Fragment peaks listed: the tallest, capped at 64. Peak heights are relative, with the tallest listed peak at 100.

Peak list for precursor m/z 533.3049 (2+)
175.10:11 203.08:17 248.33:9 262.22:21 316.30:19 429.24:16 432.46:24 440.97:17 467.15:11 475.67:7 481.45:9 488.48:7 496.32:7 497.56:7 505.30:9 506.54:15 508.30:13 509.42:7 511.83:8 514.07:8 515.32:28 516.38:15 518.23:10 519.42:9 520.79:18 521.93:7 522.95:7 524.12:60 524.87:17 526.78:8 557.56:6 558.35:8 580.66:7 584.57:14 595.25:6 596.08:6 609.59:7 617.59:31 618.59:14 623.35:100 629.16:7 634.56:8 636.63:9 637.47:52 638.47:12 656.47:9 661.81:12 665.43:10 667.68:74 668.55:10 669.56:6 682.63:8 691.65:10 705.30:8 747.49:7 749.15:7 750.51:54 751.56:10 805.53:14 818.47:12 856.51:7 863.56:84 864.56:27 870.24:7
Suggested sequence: AMLLEFITK (0.99)
PTMs: none
Molecular formula: C50H84N10O13S
Theoretical neutral mass: 1064.5940 Da
Error: +1.2 ppm
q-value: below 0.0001
Neutral mass: 1064.595 Da
Stretches of unproven order: A1-M2, T8-K9
Annotated peaks:
175.10 11 a2
203.08 17 b2
248.33 9 ?
262.22 21 ?
316.30 19 b3
429.24 16 b4
432.46 24 y7++
440.97 17 ?
467.15 11 ?
475.67 7 ?
481.45 9 ?
488.48 7 ?
496.32 7 ?
497.56 7 ?
505.30 9 ?
506.54 15 ?
508.30 13 y4
509.42 7 ?
511.83 8 ?
514.07 8 ?
515.32 28 ?
516.38 15 ?
518.23 10 ?
519.42 9 ?
520.79 18 ?
521.93 7 ?
522.95 7 ?
524.12 60 precursor-H2O++
524.87 17 ?
526.78 8 ?
557.56 6 ?
558.35 8 b5
580.66 7 ?
584.57 14 ?
595.25 6 ?
596.08 6 ?
609.59 7 ?
617.59 31 ?
618.59 14 ?
623.35 100 ?
629.16 7 ?
634.56 8 ?
636.63 9 ?
637.47 52 y5
638.47 12 y5 iso1
656.47 9 ?
661.81 12 ?
665.43 10 ?
667.68 74 ?
668.55 10 ?
669.56 6 ?
682.63 8 ?
691.65 10 ?
705.30 8 b6
747.49 7 ?
749.15 7 ?
750.51 54 y6
751.56 10 y6 iso1
805.53 14 ?
818.47 12 b7
856.51 7 ?
863.56 84 y7
864.56 27 y7 iso1
870.24 7 ?

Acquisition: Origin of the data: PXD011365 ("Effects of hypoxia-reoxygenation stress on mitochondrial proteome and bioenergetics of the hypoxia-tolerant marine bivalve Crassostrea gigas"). The sample derives from Magallana gigas. The sample: material: gill mitochondria; extract: phosphoprotein-enriched mitochondrial proteins. Digestion of the proteins employed trypsin. Fragments were measured at unit resolution, so match them within 0.5 m/z.